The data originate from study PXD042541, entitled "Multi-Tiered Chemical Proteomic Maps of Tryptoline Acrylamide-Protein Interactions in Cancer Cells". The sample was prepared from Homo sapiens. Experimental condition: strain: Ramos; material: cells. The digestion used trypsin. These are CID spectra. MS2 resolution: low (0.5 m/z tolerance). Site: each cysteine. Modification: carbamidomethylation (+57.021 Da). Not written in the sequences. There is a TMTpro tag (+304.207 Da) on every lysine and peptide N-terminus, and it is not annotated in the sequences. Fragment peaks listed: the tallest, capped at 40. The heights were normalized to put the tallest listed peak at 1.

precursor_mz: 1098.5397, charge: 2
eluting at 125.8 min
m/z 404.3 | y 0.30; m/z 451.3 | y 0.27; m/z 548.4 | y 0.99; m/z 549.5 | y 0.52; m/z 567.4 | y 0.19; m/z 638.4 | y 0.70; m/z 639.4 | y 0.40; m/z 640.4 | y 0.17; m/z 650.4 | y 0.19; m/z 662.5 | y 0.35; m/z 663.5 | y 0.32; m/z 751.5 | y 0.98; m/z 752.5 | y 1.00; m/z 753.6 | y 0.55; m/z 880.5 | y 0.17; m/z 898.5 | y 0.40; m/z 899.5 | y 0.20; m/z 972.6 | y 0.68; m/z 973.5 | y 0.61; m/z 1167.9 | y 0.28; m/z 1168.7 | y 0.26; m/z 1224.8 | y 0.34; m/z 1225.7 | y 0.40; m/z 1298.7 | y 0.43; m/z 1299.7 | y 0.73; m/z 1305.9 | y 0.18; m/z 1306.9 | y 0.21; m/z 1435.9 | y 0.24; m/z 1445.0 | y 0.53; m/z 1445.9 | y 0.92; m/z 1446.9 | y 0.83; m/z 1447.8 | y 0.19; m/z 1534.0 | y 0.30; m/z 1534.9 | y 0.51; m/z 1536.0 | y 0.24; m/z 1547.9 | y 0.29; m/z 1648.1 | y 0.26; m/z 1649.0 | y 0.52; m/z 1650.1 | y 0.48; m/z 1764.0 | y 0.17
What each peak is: y7 972.6, y10 1298.7, y11 1445.9, b3 650.4, b4 751.5, b5 898.5, b8 1224.8, b5-H2O 880.5, b5 M+1 899.5, y11 M+1 1446.9
Suggested sequence: ESETFPNDYTLSFWR
Estimated confidence: 90%
Theoretical neutral mass: 2195.0496 Da
Source protein: 1-phosphatidylinositol 4,5-bisphosphate phosphodiesterase gamma-2 (PLCG2, P16885)
Position in protein: 565-579
Observed mass: 2195.065 Da
Residues whose order the peaks leave open: E1-E3, P6-D8, Y9-R15